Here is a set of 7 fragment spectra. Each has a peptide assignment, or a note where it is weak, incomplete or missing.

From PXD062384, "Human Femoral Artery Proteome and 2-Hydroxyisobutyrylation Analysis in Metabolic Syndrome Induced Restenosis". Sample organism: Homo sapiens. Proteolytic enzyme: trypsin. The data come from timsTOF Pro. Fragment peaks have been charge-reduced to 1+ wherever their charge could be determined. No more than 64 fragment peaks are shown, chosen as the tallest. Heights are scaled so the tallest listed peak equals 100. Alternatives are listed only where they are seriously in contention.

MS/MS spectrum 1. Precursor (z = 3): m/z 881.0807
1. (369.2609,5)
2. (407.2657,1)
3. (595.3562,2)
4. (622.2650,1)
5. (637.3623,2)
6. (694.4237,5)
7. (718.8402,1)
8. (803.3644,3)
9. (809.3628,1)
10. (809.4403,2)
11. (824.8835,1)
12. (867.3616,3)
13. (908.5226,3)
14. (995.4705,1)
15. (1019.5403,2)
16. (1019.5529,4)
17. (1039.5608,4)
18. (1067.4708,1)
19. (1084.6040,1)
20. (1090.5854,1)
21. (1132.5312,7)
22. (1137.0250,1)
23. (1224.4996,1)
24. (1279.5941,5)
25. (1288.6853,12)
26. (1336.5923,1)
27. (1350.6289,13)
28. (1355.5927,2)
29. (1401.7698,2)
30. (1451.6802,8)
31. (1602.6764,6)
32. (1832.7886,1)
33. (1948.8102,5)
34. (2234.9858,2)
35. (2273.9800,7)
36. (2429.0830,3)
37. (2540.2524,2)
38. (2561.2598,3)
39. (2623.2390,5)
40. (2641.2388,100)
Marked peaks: [(2641.2388, "precursor"), (1350.6289, "y11"), (1451.6802, "y12"), (1132.5312, "y9"), (1602.6764, "y13"), (1279.5941, "y10"), (694.4237, "b6"), (369.2609, "b3"), (1039.5608, "b9"), (908.5226, "b8"), (867.3616, "y14²⁺"), (2429.0830, "y20"), (595.3562, "b5"), (2234.9858, "b19"), (637.3623, "y5"), (995.4705, "y8"), (407.2657, "y3"), (1832.7886, "y15"), (1067.4708, "b18²⁺")]
Possible identities: {"LVRPEVDVMC(triox)TAFHDNEETFLK": "probable, 90%"}
Source protein: Albumin (ALB, P02768); Protein's organism: Homo sapiens

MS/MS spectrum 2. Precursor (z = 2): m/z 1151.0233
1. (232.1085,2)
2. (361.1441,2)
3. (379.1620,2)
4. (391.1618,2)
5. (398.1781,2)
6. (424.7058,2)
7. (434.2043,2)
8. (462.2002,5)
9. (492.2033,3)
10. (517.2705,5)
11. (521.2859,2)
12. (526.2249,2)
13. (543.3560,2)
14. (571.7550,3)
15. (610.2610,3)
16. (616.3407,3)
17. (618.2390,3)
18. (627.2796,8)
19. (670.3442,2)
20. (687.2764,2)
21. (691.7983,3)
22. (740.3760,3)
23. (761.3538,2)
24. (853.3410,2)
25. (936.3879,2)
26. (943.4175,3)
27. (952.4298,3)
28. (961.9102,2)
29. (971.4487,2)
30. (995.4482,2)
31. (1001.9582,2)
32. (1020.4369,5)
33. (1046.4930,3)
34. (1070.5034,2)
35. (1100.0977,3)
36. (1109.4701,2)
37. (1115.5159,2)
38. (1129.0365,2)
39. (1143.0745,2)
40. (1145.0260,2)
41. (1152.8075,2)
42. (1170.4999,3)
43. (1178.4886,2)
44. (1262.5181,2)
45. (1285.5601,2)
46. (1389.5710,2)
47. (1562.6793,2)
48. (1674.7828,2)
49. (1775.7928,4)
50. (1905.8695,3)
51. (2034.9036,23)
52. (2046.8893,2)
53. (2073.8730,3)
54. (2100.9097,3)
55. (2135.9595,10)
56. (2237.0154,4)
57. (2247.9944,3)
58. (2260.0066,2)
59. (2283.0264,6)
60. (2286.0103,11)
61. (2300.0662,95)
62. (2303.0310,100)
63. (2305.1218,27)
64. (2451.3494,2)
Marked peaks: [(2034.9036, "b19"), (2135.9595, "b20"), (627.2796, "y5"), (1775.7928, "b17"), (740.3760, "y6"), (610.2610, "y5-NH3"), (943.4175, "b18-H2O²⁺"), (952.4298, "b18²⁺"), (1389.5710, "b13"), (398.1781, "y3"), (526.2249, "y4"), (1674.7828, "b16"), (1178.4886, "b11")]
Possible identities: {"GSQFAYGDHQSPNTAITQMTF": "likely, 65%"}

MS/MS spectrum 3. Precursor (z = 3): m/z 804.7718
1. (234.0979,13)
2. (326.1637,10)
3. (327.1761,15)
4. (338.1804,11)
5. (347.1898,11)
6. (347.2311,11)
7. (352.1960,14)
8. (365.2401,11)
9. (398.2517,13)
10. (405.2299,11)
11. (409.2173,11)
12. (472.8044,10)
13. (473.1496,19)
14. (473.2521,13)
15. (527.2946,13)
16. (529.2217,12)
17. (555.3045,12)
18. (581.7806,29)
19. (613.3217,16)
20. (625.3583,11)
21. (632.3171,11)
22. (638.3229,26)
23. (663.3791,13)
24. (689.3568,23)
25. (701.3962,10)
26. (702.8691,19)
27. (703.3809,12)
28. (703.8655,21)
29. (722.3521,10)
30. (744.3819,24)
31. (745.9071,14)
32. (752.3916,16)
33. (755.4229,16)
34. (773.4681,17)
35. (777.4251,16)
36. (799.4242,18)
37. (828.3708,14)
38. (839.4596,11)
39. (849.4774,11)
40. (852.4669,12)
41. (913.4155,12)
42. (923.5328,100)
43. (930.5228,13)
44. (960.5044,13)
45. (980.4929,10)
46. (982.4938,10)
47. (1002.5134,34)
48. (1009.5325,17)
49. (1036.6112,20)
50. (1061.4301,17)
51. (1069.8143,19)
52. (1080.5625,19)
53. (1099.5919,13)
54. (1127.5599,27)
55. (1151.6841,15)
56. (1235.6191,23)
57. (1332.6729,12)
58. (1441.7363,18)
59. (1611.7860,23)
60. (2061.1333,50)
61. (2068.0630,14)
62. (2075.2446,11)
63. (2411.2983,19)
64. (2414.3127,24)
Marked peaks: [(923.5328, "y8"), (2061.1333, "y18"), (1036.6112, "y9"), (352.1960, "b3"), (1099.5919, "y19²⁺"), (632.3171, "b11²⁺"), (405.2299, "y7-NH3²⁺")]
Possible identities: {"TLHTTASN(deam)WLHLIPQTLSHLK": "possible, 50%"}

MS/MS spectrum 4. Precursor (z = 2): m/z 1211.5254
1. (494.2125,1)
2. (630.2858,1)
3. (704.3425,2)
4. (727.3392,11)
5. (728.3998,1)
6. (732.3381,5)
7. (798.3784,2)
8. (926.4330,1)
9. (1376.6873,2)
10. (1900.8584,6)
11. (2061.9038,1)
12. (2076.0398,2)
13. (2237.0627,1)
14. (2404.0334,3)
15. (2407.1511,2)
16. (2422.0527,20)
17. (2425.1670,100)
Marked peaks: [(2422.0527, "precursor"), (727.3392, "y7"), (1900.8584, "y17"), (732.3381, "b6"), (798.3784, "y8"), (704.3425, "a6"), (926.4330, "y9"), (630.2858, "y6")]
Possible identities: {"VN(deam)FC(cam)PLPSEQC(cam)YQAPGGPEDR": "probable, 85%"}
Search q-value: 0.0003; Source protein: Thyroid receptor-interacting protein 6 (TRIP6, Q15654); Protein's organism: Homo sapiens

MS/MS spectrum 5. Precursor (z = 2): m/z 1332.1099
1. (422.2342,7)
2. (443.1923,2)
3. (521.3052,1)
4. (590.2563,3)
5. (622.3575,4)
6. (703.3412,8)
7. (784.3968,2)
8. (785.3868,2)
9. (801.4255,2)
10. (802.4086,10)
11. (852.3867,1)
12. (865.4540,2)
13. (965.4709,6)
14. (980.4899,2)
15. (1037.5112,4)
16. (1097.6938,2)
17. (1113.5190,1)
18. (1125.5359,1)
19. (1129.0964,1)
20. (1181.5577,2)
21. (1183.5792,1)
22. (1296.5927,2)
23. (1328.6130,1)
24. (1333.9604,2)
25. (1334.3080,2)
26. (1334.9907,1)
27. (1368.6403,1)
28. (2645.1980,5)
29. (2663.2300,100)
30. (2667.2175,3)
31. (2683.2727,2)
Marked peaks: [(802.4086, "b7"), (703.3412, "b6"), (422.2342, "y3"), (965.4709, "b8"), (1037.5112, "y9"), (622.3575, "y5"), (590.2563, "b5"), (785.3868, "b7-NH3"), (443.1923, "b4"), (865.4540, "y7"), (784.3968, "b7-H2O"), (1296.5927, "y12"), (1181.5577, "y11"), (980.4899, "y8"), (521.3052, "y4")]
Possible identities: {"AN(deam)QQFLVYC(cam)EIDGSGN(deam)GWTVFQK": "possible, 60%", "ANQ(deam)QFLVYC(cam)EIDGSGN(deam)GWTVFQK": "unlikely, 20%", "ANQQ(deam)FLVYC(cam)EIDGSGN(deam)GWTVFQK": "unlikely, 20%"}
Source protein: Fibrinogen gamma chain (FGG, P02679); Protein's organism: Homo sapiens

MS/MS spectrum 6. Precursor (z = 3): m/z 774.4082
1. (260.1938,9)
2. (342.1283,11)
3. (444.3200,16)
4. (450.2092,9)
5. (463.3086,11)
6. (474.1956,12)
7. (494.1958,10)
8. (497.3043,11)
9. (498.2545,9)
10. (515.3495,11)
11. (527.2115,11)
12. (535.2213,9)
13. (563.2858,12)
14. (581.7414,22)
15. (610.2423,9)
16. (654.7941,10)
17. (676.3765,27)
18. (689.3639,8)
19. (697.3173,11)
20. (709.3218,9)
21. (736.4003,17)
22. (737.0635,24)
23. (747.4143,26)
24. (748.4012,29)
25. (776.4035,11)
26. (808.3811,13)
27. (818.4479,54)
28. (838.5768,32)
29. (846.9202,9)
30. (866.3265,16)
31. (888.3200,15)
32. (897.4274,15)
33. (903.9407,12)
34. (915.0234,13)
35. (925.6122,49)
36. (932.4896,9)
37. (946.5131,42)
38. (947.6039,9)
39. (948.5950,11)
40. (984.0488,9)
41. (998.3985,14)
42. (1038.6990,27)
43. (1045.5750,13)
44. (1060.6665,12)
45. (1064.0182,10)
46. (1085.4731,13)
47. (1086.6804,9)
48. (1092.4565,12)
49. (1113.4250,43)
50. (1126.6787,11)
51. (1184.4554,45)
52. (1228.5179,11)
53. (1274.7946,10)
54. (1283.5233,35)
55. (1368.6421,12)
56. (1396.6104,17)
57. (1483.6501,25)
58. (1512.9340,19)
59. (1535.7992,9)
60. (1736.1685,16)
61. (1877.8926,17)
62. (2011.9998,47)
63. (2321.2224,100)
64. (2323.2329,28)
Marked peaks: [(2321.2224, "precursor"), (925.6122, "y9"), (1184.4554, "b11"), (1113.4250, "b10"), (1283.5233, "b12"), (838.5768, "y8"), (1038.6990, "y10"), (1483.6501, "b14"), (1877.8926, "b18"), (1396.6104, "b13"), (444.3200, "y4"), (888.3200, "b8"), (903.9407, "b17²⁺"), (463.3086, "y9²⁺"), (515.3495, "y5"), (494.1958, "b5"), (260.1938, "y2")]
Possible identities: {"DPSGHDQEPQAVLSPLIAIALK plus a sodium ion in place of a proton (+21.982 Da), site not determined": "possible, 40%"}

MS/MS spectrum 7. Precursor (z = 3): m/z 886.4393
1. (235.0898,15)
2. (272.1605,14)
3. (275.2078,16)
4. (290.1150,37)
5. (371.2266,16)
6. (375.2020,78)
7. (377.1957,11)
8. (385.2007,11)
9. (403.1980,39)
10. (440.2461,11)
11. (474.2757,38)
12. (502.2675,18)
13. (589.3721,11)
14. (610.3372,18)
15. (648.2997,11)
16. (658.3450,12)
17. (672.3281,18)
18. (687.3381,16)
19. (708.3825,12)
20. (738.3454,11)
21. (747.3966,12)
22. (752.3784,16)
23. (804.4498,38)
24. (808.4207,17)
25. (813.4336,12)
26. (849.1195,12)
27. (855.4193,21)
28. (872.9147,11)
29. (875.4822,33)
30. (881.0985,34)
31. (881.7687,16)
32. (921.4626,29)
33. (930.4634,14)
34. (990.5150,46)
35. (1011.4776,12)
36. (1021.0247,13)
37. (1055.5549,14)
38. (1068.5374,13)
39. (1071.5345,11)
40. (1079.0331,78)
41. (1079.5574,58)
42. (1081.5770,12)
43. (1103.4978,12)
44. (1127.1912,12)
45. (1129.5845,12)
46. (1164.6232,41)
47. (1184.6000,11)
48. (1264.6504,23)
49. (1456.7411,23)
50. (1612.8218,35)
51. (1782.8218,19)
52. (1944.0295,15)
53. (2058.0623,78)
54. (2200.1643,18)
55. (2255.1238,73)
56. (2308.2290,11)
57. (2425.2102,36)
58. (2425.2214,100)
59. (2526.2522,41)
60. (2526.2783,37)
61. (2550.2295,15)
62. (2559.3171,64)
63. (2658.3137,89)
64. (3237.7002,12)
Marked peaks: [(2058.0623, "y19-H3PO4"), (2255.1238, "y20"), (990.5150, "y9"), (2526.2522, "y23"), (403.1980, "b4"), (474.2757, "a5"), (804.4498, "y7"), (290.1150, "b3"), (2425.2102, "y22"), (1612.8218, "y14"), (875.4822, "y8"), (1456.7411, "b14-H3PO4"), (855.4193, "y15-H2O²⁺"), (1782.8218, "b16"), (502.2675, "b5"), (672.3281, "b13-H3PO4²⁺"), (371.2266, "internal-TGLV"), (275.2078, "y2"), (272.1605, "internal-TGL"), (930.4634, "b9"), (1021.0247, "y18²⁺"), (747.3966, "y13-H2O²⁺"), (1184.6000, "y21²⁺")]
Possible identities: {"MTGLVDEAIDTKS(ph)LLDASEEAIKK": "likely, 80%", "MTGLVDEAIDT(ph)KSLLDASEEAIKK": "unlikely, 15%"}
Source protein: Vinculin (VCL, P18206); Protein's organism: Homo sapiens